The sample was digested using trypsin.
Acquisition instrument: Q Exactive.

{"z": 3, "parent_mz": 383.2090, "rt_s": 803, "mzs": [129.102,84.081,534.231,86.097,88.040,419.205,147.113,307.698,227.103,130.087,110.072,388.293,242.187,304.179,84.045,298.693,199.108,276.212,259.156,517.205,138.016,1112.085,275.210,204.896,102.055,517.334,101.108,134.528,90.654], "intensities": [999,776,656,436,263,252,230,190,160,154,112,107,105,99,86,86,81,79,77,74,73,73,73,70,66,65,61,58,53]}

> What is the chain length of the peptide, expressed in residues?
Peptide length = 9 residues.

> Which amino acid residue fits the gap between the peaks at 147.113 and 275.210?
A residue mass of 128.095, that of lysine (K), matches the observed gap of 128.097.

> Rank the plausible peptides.
- RFDDPEIKK (very strong, 99%)

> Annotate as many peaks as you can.
84.045: imm E-18, 84.081: imm K-17, 86.097: imm L/I, 88.040: imm D, 101.108: imm K, 102.055: imm E, 129.102: y1-18, 130.087: y1-17, 147.113: y1, 199.108: internal-PE-28, 227.103: internal-PE, 242.187: internal-IK, 275.210: y2, 298.693: y5-18(2+), 304.179: b2, 307.698: y5(2+), 388.293: y3, 419.205: b3, 517.205: b4-17, 517.334: y4, 534.231: b4

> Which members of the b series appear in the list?
b2, b3 and b4.

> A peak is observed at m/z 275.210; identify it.
m/z 275.210: y2, the last 2 residues (KK), charge 1+.

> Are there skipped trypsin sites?
2, located after R1 and K8.

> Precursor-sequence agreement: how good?
The calculated value is m/z 383.2084, and the resulting error is +1.6 ppm.